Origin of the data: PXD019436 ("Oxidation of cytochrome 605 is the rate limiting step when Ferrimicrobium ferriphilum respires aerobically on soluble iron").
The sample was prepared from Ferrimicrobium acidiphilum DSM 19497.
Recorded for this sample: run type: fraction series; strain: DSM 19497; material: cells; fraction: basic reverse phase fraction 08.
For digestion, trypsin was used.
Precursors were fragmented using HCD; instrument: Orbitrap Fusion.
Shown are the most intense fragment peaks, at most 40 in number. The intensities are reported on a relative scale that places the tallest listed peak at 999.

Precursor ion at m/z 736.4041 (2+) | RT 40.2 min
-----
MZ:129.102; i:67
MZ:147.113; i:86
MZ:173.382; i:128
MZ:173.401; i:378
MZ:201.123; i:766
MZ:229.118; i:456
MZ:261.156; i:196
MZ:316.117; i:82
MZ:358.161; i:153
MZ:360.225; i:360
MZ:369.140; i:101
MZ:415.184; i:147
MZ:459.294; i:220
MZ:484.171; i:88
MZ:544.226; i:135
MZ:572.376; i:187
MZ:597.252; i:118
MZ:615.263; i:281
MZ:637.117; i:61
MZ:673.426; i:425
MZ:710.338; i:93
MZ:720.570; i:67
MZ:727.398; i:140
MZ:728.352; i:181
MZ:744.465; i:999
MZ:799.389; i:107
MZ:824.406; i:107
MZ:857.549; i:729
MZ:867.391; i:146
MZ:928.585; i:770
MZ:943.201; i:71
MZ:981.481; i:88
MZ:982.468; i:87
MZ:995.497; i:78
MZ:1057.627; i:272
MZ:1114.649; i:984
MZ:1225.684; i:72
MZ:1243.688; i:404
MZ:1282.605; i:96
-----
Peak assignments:
147.11,y(1)+ +K
261.16,y(2)+ +N
360.23,y(3)+ +V
459.29,y(4)+ +V
572.38,y(5)+ +L
673.43,y(6)+ +T
744.47,y(7)+ +A
857.55,y(8)+ +L
928.59,y(9)+ +A
1057.63,y(10)+ +E
1114.65,y(11)+ +G
1243.69,y(12)+ +E
229.12,b(2)+ +DL
358.16,b(3)+ +E
415.18,b(4)+ +G
544.23,b(5)+ +E
615.26,b(6)+ +A
728.35,b(7)+ +L
799.39,b(8)+ +A
129.10,y(1)-H2O+
1225.68,y(12)-H2O+
597.25,b(6)-H2O+
710.34,b(7)-H2O+
995.50,b(10)-H2O+
201.12,a(2)+
727.40,prec-H2O++
316.12,int(EGE)
Best match: DLEGEALATLVVNK, probability 99%
Modifications: none
Error: +0.5 ppm
Intensity explained: 86%
Bond coverage: 12 of 13
Source protein: Chaperonin GroEL (groEL2, A0A0D8FX83)
Neutral mass: 1470.794 Da
Termini: one end was not made by the enzyme